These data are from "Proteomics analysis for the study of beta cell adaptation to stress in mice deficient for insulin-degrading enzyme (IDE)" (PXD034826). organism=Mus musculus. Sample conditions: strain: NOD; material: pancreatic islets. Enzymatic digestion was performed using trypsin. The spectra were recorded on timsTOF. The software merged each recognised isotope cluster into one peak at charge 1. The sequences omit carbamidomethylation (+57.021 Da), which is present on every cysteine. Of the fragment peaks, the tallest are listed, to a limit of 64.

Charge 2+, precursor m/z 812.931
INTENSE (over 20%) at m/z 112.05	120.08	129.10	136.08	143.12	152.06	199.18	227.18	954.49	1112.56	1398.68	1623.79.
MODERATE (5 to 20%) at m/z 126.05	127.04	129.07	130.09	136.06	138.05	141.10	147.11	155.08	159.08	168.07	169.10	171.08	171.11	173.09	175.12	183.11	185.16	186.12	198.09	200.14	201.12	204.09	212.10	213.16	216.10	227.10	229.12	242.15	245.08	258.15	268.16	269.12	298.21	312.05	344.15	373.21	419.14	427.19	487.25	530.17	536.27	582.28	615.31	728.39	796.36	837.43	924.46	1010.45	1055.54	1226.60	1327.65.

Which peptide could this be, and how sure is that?
LIATNGTPELQNPEK
Assignment confidence: secure

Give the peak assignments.
y1-H2O+ 129.10, y1-NH3+ 130.09, y1+ 147.11, a2+ 199.18, b2+ 227.18, y2-H2O+ 258.15, b3+ 298.21, y3+ 373.21, y4+ 487.25, int PELQN 582.28, y5+ 615.31, y6+ 728.39, y8+ 954.49, y9+ 1055.54, y10+ 1112.56, y11+ 1226.60, y12+ 1327.65, y13+ 1398.68

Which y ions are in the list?
y1, y3, y4, y5, y6, y8, y9, y10, y11, y12 and y13.

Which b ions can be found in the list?
b2 and b3.